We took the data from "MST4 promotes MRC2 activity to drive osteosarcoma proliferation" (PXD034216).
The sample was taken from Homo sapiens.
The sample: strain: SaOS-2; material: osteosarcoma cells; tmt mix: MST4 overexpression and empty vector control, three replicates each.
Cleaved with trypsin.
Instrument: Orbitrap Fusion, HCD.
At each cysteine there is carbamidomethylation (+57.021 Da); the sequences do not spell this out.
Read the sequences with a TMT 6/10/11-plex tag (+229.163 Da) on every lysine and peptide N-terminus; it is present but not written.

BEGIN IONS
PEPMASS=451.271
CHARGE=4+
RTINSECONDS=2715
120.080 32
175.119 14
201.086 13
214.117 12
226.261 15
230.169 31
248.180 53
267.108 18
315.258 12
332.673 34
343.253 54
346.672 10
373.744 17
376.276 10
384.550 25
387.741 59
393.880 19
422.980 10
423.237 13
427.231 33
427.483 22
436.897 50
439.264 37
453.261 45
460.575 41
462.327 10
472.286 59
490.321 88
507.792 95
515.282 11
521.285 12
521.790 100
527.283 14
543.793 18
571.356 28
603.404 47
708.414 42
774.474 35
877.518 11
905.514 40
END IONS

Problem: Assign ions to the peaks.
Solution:
| m/z | ion |
|---|---|
| 175.119 | y1 +R |
| 472.286 | y4 +PLS |
| 571.356 | y5 +V |
| 708.414 | y6 +H |
| 423.237 | y7²⁺ +H |
| 515.282 | y9²⁺ +PS |
| 543.793 | y10²⁺ +G |
| 343.253 | b1 +I |
| 490.321 | b2 +F |
| 603.404 | b3 +I |
| 315.258 | a1 |
| 462.327 | a2 |
| 120.080 | imm F |
| 230.169 | tag ion |

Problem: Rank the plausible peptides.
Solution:
  IFILGPSHHVPLSR (near certain)

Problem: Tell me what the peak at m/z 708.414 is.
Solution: The ion y6 accounts for m/z 708.414: the last 6 residues (HVPLSR), charge 1+.